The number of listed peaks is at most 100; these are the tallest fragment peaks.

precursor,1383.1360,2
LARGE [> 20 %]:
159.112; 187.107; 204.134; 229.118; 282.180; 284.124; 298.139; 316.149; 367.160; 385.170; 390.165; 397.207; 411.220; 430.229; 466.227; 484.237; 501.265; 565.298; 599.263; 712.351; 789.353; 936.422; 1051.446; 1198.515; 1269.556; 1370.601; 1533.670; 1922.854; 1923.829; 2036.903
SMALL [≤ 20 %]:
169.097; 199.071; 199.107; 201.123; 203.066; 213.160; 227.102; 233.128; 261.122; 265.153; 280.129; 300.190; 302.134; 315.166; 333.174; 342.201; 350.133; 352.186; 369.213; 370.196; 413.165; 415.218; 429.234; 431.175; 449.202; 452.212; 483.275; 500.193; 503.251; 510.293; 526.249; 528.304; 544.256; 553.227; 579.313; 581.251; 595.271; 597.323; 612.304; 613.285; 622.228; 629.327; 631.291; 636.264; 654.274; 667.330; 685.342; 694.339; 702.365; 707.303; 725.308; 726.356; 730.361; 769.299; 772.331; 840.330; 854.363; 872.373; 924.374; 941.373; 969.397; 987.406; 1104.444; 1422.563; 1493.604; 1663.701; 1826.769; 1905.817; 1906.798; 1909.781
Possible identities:
  LDSVESVLPYEYTAFDFC(cam)QAPEGK [near certain, 99%]
Modifications: carbamidomethylation on C18
Calculated mass: 2764.2578 Da
Intensity explained: 58%
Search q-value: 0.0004
Order not fixed by the main ion series: L1-D2, L8-E11, G23-K24
Peak annotations: 204.134 y2 | 333.174 y3 | 430.229 y4 | 501.265 y5 | 629.327 y6 | 789.353 y7 | 936.422 y8 | 1051.446 y9 | 1198.515 y10 | 1269.556 y11 | 1370.601 y12 | 1533.670 y13 | 229.118 b2 | 316.149 b3 | 415.218 b4 | 544.256 b5 | 631.291 b6 | 730.361 b7 | 187.107 y2-NH3 | 315.166 y3-H2O | 484.237 y5-NH3 | 772.331 y7-NH3 | 298.139 b3-H2O | 397.207 b4-H2O | 526.249 b5-H2O | 613.285 b6-H2O | 712.351 b7-H2O | 201.123 a2 | 702.365 a7 | 169.097 AP internal | 199.107 PE-CO internal | 203.066 DS internal | 213.160 VL internal | 227.102 PE internal | 233.128 PY-CO internal | 261.122 PY internal | 282.180 SVL-H2O internal | 284.124 PEG internal | 300.190 SVL internal | 302.134 DSV internal | 390.165 PYE internal | 429.234 ESVL internal | 431.175 DSVE internal | 503.251 LPYE internal | 553.227 PYEY internal | 654.274 PYEYT internal | 725.308 PYEYTA internal

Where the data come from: Taxonomy: Cricetulus griseus. Sample conditions: strain: CHO cells; material: cells; extract: membrane fraction. The protease here was trypsin. Mass spectrometer used: Q Exactive HF. Fragments with a clear isotope pattern were recalculated as singly charged ions.